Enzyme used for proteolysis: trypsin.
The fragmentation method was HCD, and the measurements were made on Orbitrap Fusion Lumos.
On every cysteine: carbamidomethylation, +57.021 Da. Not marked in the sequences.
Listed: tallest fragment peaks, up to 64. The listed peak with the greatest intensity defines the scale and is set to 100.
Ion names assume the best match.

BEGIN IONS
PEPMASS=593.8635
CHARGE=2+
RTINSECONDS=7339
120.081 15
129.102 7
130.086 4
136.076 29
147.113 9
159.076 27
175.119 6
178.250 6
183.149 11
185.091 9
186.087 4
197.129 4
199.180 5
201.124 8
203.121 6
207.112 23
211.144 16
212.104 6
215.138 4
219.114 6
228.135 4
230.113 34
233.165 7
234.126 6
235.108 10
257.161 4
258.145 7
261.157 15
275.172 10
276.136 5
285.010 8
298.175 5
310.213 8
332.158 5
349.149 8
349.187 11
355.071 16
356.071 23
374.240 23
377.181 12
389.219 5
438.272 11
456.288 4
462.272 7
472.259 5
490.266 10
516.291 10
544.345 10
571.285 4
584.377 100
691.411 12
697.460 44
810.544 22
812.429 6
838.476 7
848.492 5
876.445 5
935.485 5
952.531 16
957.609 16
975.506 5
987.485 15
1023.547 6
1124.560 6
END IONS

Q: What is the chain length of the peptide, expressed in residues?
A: Number of residues: 11.

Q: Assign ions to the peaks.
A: 147.113 (y_1+) | 275.172 (y_2+) | 374.240 (y_3+) | 584.377 (y_5+) | 697.460 (y_6+) | 810.544 (y_7+) | 957.609 (y_8+) | 159.076 (b_2+) | 230.113 (b_3+) | 377.181 (b_4+) | 490.266 (b_5+) | 129.102 (y_1-H2O+) | 130.086 (y_1-NH3+) | 257.161 (y_2-H2O+) | 258.145 (y_2-NH3+) | 212.104 (b_3-H2O+) | 472.259 (b_5-H2O+) | 349.187 (a_4+) | 462.272 (a_5+) | 183.149 (internal IP-CO) | 211.144 (internal IP) | 219.114 (internal AF) | 228.135 (internal VQ) | 233.165 (internal FL-CO) | 261.157 (internal FL) | 276.136 (internal GAF) | 310.213 (internal PLV) | 389.219 (internal GAFL) | 438.272 (internal PLVQ) | 120.081 (imm F)

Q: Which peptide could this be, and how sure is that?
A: TGAFLIPLVQK
Match probability: 0.99

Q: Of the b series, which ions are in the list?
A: b2, b3, b4 and b5.

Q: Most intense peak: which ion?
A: m/z 584.377 = y_5+; the last 5 residues (PLVQK), charge 1+.

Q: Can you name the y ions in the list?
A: y1, y2, y3, y5, y6, y7 and y8.